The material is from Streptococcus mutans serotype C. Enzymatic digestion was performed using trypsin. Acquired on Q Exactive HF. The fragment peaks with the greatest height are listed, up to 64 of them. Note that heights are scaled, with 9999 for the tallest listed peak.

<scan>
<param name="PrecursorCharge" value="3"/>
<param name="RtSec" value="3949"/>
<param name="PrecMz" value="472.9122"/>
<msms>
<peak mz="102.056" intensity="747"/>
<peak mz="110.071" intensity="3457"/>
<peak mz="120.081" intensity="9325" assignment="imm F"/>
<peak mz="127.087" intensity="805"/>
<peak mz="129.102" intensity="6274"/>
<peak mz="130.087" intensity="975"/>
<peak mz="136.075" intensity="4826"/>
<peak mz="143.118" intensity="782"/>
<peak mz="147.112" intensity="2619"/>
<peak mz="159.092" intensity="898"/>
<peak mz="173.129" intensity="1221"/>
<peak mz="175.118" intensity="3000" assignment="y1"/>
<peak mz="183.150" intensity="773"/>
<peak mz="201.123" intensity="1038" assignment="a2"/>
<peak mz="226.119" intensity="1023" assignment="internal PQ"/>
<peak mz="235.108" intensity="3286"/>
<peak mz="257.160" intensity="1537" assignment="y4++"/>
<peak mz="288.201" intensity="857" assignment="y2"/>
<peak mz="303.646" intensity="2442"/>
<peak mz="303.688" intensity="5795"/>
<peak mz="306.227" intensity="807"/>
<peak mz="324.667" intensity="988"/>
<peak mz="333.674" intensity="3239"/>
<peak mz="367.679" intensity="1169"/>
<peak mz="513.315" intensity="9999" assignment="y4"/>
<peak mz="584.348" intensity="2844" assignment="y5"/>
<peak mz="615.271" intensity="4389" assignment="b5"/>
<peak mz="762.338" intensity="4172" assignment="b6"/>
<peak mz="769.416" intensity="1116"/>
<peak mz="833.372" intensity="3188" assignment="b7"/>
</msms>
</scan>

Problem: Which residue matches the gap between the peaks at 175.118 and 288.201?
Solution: Observed difference: 113.083. Matching residue: leucine or isoleucine (L/I). Residue mass: 113.084.

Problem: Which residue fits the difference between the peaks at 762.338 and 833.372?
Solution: That is a gap of 71.034, so it matches alanine (A) (residue mass 71.037).

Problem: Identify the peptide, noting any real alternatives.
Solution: DLRDDFAAPQLR, 99%

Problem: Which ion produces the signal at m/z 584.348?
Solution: The annotation at m/z 584.348 is y5, which stands for the last 5 residues (APQLR), charge 1+.

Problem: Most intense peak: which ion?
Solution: Ion y4 is the peak at m/z 513.315: the last 4 residues (PQLR), charge 1+.

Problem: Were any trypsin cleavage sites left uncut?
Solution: 1 skipped, after R3.

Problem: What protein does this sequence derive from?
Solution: RNA-binding transcriptional accessory protein (IGS65_004305, A0AAX1K4J3), residues 610 to 621.